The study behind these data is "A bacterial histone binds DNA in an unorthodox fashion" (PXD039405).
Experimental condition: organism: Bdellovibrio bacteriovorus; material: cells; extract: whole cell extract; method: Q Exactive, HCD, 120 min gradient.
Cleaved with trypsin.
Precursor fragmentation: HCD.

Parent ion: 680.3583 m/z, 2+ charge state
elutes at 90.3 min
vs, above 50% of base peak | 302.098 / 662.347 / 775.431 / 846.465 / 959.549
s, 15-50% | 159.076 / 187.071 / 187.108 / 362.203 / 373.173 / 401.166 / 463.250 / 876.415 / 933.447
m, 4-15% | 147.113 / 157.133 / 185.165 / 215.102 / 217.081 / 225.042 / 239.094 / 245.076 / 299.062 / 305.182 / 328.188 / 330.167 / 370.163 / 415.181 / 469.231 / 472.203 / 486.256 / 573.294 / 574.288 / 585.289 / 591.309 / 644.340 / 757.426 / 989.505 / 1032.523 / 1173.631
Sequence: GEDVLAIAQTGTGK [99%]
Modified residues: none | Molecular formula: C57H98N16O22 | Mass error: -1.6 ppm | Share of listed intensity explained: 82% | Backbone bonds with an ion: 11 of 13 | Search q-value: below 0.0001 | Observed mass: 1358.702 Da
Labelled peaks: 147.113 = y_1, 305.182 = y_3, 362.203 = y_4, 463.250 = y_5, 591.309 = y_6, 662.347 = y_7, 775.431 = y_8, 846.465 = y_9, 959.549 = y_10, 187.071 = b_2, 302.098 = b_3, 401.166 = b_4, 585.289 = b_6, 187.108 = y_2-17, 573.294 = y_6-18, 574.288 = y_6-17, 644.340 = y_7-18, 757.426 = y_8-18, 159.076 = a_2, 373.173 = a_4, 215.102 = int. DV, 217.081 = int. ED-28, 245.076 = int. ED, 328.188 = int. DVL